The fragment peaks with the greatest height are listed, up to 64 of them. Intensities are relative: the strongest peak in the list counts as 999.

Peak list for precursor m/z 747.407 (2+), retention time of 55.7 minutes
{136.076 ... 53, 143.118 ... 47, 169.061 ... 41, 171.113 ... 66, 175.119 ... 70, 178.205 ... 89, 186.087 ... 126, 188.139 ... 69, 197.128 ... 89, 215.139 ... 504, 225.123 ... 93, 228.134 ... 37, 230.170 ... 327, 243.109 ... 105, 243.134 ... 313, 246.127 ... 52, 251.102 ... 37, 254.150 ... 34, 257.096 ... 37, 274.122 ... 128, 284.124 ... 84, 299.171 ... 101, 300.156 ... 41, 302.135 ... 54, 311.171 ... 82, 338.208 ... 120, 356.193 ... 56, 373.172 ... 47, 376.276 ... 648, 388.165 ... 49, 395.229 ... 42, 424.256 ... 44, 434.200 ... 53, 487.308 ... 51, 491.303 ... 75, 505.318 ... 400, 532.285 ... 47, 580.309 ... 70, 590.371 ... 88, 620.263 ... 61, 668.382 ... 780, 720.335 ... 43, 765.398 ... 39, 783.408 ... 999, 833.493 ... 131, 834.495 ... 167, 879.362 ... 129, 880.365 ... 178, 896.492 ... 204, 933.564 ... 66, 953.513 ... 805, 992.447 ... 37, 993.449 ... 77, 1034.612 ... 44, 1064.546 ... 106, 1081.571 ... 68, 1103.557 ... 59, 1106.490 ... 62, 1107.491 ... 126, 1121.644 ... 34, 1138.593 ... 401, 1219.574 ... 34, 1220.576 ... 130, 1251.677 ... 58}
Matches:
- ELLGQGIDYEK(+229.16): firm, 99%
Chemical formula: C64[13C]4H109N14[15N]O22; Calculated mass: 1492.7976 Da; Intensity explained: 71%; Bond coverage: 9 of 10; From protein: COMM domain-containing protein 4 (Commd4, Q9CQ02)
Labelled peaks: y1+ (376.276); y2+ (505.318); y3+ (668.382); y4+ (783.408); y5+ (896.492); y6+ (953.513); y7+ (1081.571); y8+ (1138.593); y9+ (1251.677); b2+ (243.134); y2-H2O+ (487.308); y4-H2O+ (765.398); y7-NH3+ (1064.546); y7-H2O++ (532.285); b2-H2O+ (225.123); b3-H2O+ (338.208); b4-H2O+ (395.229); b6-H2O+ (580.309); a2+ (215.139); int. LG-CO (143.118); int. LG (171.113); int. GQ (186.087); int. GQG (243.109); int. LGQ (299.171); int. LGQG (356.193); imm Y (136.076); cleaved tag (230.170)

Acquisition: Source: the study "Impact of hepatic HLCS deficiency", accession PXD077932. In terms of species, the sample is from Mus musculus. Conditions of this sample: run type: fraction series; material: liver; genotype: Hlcs floxed; time: 24 h fasted; tmt mix: eGFP-injected control and iCre-injected Hlcs liver knockout; fraction: 22. Enzyme: trypsin. Instrument and fragmentation method: Orbitrap Fusion Lumos, HCD.